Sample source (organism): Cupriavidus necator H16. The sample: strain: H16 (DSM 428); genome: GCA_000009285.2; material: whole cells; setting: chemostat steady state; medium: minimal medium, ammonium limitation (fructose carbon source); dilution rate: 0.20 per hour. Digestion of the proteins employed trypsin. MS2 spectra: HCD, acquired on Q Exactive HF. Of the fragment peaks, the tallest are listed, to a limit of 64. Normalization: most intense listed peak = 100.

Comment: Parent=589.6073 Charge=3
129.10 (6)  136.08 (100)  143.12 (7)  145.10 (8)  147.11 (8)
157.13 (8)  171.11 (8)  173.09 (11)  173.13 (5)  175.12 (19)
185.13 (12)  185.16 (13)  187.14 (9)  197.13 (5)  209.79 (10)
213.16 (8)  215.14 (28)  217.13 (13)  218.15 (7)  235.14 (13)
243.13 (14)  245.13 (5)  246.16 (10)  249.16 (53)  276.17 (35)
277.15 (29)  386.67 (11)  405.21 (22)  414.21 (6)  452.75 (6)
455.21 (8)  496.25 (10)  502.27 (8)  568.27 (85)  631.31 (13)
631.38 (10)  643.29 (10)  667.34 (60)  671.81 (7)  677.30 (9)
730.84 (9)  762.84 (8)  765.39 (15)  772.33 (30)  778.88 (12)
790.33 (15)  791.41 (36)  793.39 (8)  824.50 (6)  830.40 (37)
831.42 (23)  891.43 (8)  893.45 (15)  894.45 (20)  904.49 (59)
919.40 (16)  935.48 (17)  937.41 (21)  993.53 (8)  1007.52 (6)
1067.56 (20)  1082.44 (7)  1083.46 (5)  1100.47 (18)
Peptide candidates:
1) ELDRM[Oxidation]EFYVYETR | high
Modifications: oxidation on M5 | Precursor error: +1.1 ppm | Explained intensity: 49% | Cleavages seen: 8 of 12
Marked peaks:
ion	m/z
y1	175.12
y2	276.17
y3	405.21
y4	568.27
y5	667.34
y6	830.40
y11^2	762.84
b2	243.13
b6	790.33
b7	937.41
b8	1100.47
y11-CH4SO^2	730.84
b4-H2O	496.25
b5-H2O	643.29
b6-H2O	772.33
b6-H2O^2	386.67
b7-H2O	919.40
a2	215.14
imm Y	136.08